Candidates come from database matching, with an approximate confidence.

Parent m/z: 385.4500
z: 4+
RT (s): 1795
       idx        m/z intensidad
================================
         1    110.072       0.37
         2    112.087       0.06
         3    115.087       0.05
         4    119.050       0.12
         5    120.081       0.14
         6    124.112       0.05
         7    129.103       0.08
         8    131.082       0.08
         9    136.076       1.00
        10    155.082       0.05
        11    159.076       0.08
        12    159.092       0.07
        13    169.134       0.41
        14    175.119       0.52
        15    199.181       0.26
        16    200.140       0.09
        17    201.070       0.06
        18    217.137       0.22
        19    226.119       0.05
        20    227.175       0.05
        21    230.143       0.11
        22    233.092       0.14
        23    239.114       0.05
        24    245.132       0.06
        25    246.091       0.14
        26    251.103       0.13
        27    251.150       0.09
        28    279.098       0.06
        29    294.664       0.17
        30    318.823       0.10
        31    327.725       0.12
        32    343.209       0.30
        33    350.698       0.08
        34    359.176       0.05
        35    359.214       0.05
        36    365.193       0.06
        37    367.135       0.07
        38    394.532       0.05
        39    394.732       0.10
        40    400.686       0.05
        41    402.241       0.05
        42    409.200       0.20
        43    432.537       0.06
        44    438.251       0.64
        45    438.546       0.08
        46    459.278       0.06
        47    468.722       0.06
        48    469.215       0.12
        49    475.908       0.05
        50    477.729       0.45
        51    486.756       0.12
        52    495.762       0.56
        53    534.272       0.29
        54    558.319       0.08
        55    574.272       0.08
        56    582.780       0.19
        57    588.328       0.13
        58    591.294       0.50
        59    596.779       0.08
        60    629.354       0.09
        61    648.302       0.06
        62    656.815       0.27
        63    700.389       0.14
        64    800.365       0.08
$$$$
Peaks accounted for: y1 = 175.119, y4 = 459.278, y4^2 = 230.143, y5 = 588.328, y5^2 = 294.664, y7^2 = 409.200, y8^2 = 477.729, y8^3 = 318.823, y9^2 = 534.272, y10^2 = 591.294, y10^3 = 394.532, y11^2 = 656.815, y12^3 = 475.908, b2 = 227.175, y7-NH3 = 800.365, y7-NH3^2 = 400.686, y8-H2O^2 = 468.722, y8-NH3^2 = 469.215, y10-NH3^2 = 582.780, y11-NH3^2 = 648.302, a2 = 199.181, int. LM-CO = 217.137, int. LM = 245.132, int. MN = 246.091, int. LH = 251.150, int. LMN = 359.176, int. NLH = 365.193, int. HNN[+0.9840] = 367.135, imm H = 110.072, imm R-NH3 = 112.087
Putative IDs: {"ILMNLHNN[+0.9840]EAGRR": "70%", "ILMNLHN[+0.9840]NEAGRR": "15%"}
Organism: Homo sapiens; Observed mass: 1537.771 Da

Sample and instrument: In terms of species, the sample is from Homo sapiens. Digested with trypsin. Note that fragmentation was by HCD.